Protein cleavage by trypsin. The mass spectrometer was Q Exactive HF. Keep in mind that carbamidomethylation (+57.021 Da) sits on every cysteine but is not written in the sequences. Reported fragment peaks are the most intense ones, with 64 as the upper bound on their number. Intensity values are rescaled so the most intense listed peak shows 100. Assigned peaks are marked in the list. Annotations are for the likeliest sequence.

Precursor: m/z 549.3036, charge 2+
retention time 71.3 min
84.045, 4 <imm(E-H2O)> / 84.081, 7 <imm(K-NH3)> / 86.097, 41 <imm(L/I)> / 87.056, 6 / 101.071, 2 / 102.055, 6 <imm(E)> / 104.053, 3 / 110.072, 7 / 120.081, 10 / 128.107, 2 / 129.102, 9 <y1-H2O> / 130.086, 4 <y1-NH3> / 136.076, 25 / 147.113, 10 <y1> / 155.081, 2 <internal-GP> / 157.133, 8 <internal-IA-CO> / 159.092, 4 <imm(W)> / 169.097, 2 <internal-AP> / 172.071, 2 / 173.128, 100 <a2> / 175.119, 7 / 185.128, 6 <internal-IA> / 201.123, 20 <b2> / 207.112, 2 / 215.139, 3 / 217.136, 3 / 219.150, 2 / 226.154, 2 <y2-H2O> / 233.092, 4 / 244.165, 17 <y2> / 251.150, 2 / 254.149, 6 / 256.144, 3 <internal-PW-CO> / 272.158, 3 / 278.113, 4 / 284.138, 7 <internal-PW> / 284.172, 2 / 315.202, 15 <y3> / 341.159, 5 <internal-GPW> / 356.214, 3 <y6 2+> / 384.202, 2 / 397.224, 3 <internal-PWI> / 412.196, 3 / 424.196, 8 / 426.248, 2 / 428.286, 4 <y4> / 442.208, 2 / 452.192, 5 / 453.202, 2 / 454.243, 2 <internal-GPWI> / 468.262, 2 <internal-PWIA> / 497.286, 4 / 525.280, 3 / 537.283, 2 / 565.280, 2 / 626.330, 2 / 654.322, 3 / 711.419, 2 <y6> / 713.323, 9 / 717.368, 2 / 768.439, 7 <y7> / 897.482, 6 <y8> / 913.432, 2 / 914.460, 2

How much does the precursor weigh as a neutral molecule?
Mass (neutral) 1096.593 Da, computed as (m/z − 1.00728) × 2.

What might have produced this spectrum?
  SLEGPWIAPK - 0.99

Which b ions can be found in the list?
b2.

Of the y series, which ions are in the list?
y1, y2, y3, y4, y6, y7 and y8.

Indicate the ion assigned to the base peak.
m/z 173.128: a2, the first 2 residues (SL), charge 1+, minus CO.

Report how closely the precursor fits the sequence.
Calculated m/z 549.3031 implies an error of +0.9 ppm.